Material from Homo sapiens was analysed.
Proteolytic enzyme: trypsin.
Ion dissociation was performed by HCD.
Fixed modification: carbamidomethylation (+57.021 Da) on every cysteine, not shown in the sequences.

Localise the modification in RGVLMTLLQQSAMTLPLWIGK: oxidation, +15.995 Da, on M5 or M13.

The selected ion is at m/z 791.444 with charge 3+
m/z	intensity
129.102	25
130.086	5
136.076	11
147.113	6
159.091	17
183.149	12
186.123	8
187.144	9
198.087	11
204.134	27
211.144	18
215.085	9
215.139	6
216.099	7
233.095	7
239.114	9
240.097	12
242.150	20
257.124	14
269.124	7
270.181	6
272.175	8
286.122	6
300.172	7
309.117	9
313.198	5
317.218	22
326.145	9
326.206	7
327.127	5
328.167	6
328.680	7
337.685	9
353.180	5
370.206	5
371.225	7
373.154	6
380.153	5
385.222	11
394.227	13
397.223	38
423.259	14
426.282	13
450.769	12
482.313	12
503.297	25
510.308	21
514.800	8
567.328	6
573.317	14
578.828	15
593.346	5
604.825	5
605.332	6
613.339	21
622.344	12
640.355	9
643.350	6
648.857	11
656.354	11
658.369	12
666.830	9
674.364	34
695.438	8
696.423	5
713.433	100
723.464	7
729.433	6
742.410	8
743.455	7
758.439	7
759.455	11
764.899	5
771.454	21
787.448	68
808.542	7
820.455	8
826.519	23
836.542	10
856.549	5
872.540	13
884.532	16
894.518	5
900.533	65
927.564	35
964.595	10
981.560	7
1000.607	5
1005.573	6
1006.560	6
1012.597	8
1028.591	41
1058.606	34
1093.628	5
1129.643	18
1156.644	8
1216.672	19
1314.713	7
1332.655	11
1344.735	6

Agreement with b7+ at 787.448, b8+ at 900.533 and b9+ at 1028.591 is found for M5 but not for M13. The modification is located at M5, i.e. RGVLM[Oxidation]TLLQQSAMTLPLWIGK.

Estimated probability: 99%
Annotated peaks:
mz,ion
129.102,y1-H2O+
130.086,y1-NH3+
147.113,y1+
159.091,immonium W
183.149,LP-CO internal
186.123,y2-H2O+
187.144,TL-CO internal
198.087,QS-H2O internal
204.134,y2+
211.144,LP internal
215.085,MT-H2O internal
215.139,TL internal
216.099,QS internal
233.095,MT internal
242.150,LQ internal
257.124,QQ internal
270.181,GVL internal
272.175,LW-CO internal
300.172,LW internal
313.198,b3+
317.218,y3+
328.680,b6-H2O++
337.685,b6++
370.206,LQQ internal
385.222,b7-H2O++
394.227,b7++
397.223,PLW internal
426.282,b4+
450.769,b8++
503.297,y4+
510.308,LPLW internal
514.800,b9++
567.328,PLWIG internal
573.317,b5+
578.828,b10++
613.339,b11-H2O++
622.344,b11++
648.857,b12-H2O++
656.354,b6-H2O+
674.364,b6+
713.433,y6+
759.455,a7+
764.899,b14-H2O++
787.448,b7+
826.519,y7+
872.540,a8+
900.533,b8+
927.564,y8+
964.595,b9-CH4SO+
1028.591,b9+
1058.606,y9+
1129.643,y10+
1156.644,b10+
1216.672,y11+
1314.713,b12+
1344.735,y12+